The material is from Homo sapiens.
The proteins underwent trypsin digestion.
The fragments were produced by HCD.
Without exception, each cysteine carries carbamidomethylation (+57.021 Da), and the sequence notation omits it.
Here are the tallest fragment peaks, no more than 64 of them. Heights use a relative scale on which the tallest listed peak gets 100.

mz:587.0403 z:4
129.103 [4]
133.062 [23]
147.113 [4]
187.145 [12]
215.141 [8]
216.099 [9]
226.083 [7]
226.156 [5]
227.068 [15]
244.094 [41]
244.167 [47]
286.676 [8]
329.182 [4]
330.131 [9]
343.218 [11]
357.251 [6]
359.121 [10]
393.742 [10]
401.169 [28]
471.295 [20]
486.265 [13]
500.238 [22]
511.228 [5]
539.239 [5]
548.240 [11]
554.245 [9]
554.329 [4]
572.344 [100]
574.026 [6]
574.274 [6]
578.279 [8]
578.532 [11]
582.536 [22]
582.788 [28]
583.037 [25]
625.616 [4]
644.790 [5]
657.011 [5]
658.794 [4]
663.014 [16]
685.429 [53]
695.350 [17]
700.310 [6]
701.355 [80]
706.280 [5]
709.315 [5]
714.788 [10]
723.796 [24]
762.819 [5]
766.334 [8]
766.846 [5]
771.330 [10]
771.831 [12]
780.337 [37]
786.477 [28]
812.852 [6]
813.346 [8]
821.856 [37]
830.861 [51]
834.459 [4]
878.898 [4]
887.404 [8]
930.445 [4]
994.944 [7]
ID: DQDGGGDDKREEGSLTITNIPK
Probability: 90%
Mods: none; Formula: C95H157N29O40; Monoisotopic mass: 2344.1143 Da; Mass error: +7.6 ppm; Bond coverage: 10 of 21; Observed mass: 2344.132 Da; Stretches of unproven order: D1-Q2, G4-S14
Fragment matches:
ion	m/z
y5	572.344
y20^3+	701.355
y6	685.429
b16^2+	830.861
y2	244.167
b2	244.094
b16-18^2+	821.856
b15^2+	780.337
precursor-17^4+	582.788
y7	786.477
precursor-17^4+ 13C	583.037
b14^2+	723.796
precursor-18^4+	582.536
y4	471.295
y19^3+	663.014
b2-17	227.068
int LT-28	187.145
b15-17^2+	771.831
y6^2+	343.218
b15-18^2+	771.330
y7^2+	393.742
b3	359.121
b14-18^2+	714.788
b16^3+	554.245
a2	216.099
b17^2+	887.404
y5^2+	286.676
int LT	215.141
b19^2+	994.944
b2-18	226.083
y3	357.251
y2-18	226.156
b17-17^2+	878.898
y5-18	554.329
y1	147.113
int ITN	329.182
b18^3+	625.616
y1-18	129.103